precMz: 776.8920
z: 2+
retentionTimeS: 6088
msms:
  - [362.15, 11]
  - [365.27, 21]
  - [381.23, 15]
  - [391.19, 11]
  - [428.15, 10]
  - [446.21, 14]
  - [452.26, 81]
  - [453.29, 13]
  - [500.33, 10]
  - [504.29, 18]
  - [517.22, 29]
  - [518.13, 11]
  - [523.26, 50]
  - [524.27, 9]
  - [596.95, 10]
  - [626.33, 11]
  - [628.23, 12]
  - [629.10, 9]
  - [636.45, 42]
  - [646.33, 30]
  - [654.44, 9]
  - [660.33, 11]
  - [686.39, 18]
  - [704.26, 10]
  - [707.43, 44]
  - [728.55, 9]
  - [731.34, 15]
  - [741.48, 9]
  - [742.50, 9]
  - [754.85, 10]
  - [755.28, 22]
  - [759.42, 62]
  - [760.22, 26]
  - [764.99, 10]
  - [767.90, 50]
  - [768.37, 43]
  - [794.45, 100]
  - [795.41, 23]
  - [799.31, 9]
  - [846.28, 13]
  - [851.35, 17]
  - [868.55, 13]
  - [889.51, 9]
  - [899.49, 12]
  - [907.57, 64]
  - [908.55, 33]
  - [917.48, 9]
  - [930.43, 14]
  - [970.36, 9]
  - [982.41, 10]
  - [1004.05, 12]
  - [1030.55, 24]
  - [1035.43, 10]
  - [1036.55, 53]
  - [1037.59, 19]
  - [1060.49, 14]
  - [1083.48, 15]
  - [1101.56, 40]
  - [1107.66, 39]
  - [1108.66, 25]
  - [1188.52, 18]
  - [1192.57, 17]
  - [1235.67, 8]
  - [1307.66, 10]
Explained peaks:
y3: 365.27
b4-H2O: 428.15
b4: 446.21
y4: 452.26
y4 iso1: 453.29
b5: 517.22
b5 iso1: 518.13
y5: 523.26
y5 iso1: 524.27
b6-H2O: 628.23
y6: 636.45
b6: 646.33
y7: 707.43
a7: 731.34
b7: 759.42
p-H2O++: 767.90
y8: 794.45
y8 iso1: 795.41
b8: 846.28
b9-H2O: 899.49
y9: 907.57
y9 iso1: 908.55
b9: 917.48
b10: 1030.55
y10: 1036.55
y10 iso1: 1037.59
b11-H2O: 1083.48
b11: 1101.56
y11: 1107.66
y11 iso1: 1108.66
b12: 1188.52
y12: 1235.67
a13: 1307.66
Matches:
* TDTQAELSALASFAK [confident]
PTMs: none; Monoisotopic mass: 1551.7781 Da; Intensity explained: 71%

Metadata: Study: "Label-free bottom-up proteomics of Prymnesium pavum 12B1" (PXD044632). The sample originates from Prymnesium parvum. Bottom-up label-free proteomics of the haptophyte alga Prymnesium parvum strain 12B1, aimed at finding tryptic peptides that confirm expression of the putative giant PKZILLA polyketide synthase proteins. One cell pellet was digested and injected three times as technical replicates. Conditions of this sample: strain: 12B1; material: lyophilized cell pellet; extract: tryptic peptides (urea/SDS lysate). The proteins had been digested by trypsin. Data were collected with CID fragmentation on Orbitrap Fusion. Fragment m/z values are accurate only to about 0.5.